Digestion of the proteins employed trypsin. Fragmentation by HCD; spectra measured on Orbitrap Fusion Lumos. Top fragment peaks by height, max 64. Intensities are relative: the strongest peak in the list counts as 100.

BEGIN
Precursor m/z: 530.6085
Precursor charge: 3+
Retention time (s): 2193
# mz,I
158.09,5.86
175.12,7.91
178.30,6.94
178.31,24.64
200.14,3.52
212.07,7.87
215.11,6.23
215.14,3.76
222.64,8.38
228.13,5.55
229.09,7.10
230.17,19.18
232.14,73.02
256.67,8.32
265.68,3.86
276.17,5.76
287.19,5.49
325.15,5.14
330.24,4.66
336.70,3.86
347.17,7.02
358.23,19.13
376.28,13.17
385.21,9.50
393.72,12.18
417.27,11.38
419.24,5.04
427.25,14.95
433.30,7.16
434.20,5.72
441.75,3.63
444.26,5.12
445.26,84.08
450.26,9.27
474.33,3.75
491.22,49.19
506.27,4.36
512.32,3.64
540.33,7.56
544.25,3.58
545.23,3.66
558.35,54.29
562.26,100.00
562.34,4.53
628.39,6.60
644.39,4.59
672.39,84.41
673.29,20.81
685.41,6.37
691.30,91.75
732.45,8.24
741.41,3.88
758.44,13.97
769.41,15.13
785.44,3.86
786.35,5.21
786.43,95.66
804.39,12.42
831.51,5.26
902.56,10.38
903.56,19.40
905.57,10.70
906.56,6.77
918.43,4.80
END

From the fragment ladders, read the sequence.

The neutral mass is 1588.804 Da for the 3+ precursor at m/z 530.6085.

y series, reading in from the C-terminus, initial value water plus a proton (19.018):
y1 175.12: +156.10 = R
y2 232.14: +57.02 = G
y3 347.17: +115.03 = D
y4 434.20: +87.03 = S
y5 491.22: +57.02 = G
y6 562.26: +71.04 = A
y7 691.30: +129.04 = E
y8 804.39: +113.09 = L/I
y9 918.43: +114.04 = N
Last y ion to MH+: 671.38 = an unassigned stretch

We read the b series from the N-terminus, starting from a proton (1.007):
b1 287.19: +286.18 = G with the terminal +229.16
b2 358.23: +71.04 = A
b3 445.26: +87.03 = S
b4 558.35: +113.09 = L/I
b5 672.39: +114.04 = N
b6 786.43: +114.04 = N

Match = [+229.1629]-GASINNLEAGSDGR, mass (calc.) = 1588.801 Da. These steps cannot tell L from I.

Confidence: 99%
Labelled peaks:
175.12,y1 +R
232.14,y2 +G
347.17,y3 +D
434.20,y4 +S
491.22,y5 +G
562.26,y6 +A
691.30,y7 +E
804.39,y8 +L
918.43,y9 +N
287.19,b1 +[+229.1629]-G
358.23,b2 +A
445.26,b3 +S
558.35,b4 +I
672.39,b5 +N
786.43,b6 +N
158.09,y1-NH3
215.11,y2-NH3
544.25,y6-H2O
545.23,y6-NH3
673.29,y7-H2O
427.25,b3-H2O
540.33,b4-H2O
769.41,b6-NH3
330.24,a2
417.27,a3
644.39,a5
758.44,a6
200.14,internal IN-CO
228.13,internal IN
229.09,internal NN
230.17,cleaved tag